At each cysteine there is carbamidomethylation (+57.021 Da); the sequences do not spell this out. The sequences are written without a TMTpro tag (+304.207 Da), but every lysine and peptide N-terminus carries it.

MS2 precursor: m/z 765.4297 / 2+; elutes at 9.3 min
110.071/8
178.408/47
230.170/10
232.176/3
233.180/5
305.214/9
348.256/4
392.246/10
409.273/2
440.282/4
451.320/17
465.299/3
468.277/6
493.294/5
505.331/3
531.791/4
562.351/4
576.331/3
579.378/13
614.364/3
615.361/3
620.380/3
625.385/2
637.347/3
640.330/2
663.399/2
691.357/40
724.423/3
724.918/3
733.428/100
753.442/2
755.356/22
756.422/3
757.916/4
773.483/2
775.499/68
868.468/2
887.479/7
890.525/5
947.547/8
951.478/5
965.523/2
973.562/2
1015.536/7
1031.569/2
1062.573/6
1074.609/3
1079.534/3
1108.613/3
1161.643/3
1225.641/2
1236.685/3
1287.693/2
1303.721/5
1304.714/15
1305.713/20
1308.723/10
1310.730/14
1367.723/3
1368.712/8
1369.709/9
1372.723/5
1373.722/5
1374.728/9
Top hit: STM[Oxidation]DPVQK 99%
Precursor mass error: +2.1 ppm
Bonds covered: 6 of 7
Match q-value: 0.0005
Order not fixed by the main ion series: P5-V6
Peak labels: intact tag 305.214, b1 392.246, y1 451.320, a2 465.299, b2 493.294, y2-17 562.351, b3-64 576.331, y2 579.378, b3 640.330, b4-64 691.357, p-64(2+) 733.428, b4 755.356, p-18(2+) 756.422, y4 775.499, b6-64 887.479, y5 890.525, b6 951.478, y6-64 973.562, b7-64 1015.536, y7-64 1074.609, b7 1079.534

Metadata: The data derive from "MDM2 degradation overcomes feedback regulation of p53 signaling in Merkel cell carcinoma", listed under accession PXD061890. Sampled organism(s): Homo sapiens. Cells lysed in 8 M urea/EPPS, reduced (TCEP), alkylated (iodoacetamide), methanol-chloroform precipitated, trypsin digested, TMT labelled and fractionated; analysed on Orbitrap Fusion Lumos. Proteolytic enzyme: trypsin. The measurements used Orbitrap Fusion Lumos as the mass spectrometer and HCD for fragmentation.